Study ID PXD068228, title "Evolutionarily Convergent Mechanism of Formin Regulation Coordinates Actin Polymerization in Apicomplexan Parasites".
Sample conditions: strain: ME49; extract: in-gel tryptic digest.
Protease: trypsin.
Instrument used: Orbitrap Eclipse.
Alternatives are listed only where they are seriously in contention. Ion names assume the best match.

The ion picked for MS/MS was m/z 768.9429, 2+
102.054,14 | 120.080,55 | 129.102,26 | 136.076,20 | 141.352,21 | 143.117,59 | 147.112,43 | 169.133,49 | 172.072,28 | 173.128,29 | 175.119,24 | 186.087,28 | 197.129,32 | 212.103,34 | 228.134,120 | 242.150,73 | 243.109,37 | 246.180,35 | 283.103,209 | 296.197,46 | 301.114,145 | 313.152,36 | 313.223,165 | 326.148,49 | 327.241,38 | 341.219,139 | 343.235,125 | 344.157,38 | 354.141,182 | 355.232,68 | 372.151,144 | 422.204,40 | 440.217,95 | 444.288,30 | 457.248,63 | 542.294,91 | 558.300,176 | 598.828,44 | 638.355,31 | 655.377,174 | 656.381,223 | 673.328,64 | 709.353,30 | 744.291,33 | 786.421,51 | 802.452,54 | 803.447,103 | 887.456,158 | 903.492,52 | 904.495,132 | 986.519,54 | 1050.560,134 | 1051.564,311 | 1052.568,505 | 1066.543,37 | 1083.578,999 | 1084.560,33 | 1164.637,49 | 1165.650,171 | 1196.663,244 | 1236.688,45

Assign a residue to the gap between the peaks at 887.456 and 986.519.
gap=99.063; residue=valine (V); residue mass=99.068

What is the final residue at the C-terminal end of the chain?
R = arginine.

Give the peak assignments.
175.12 is y1 +R; 457.25 is y4 +PAN; 558.30 is y5 +T; 673.33 is y6 +D; 786.42 is y7 +L; 887.46 is y8 +T; 986.52 is y9 +V; 1083.58 is y10 +P; 542.29 is y10(2+); 1196.66 is y11 +L; 598.83 is y11(2+); 655.38 is y12(2+) +I; 228.13 is b3 +VAG; 341.22 is b4 +I; 1066.54 is y10-NH3; 143.12 is a2; 313.22 is a4; 169.13 is int PV-CO; 186.09 is int AN; 197.13 is int PV; 242.15 is int AGI; 355.23 is int AGIL

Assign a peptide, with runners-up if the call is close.
VAGILPVTLDTPANR, high, 99%

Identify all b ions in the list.
b3 and b4.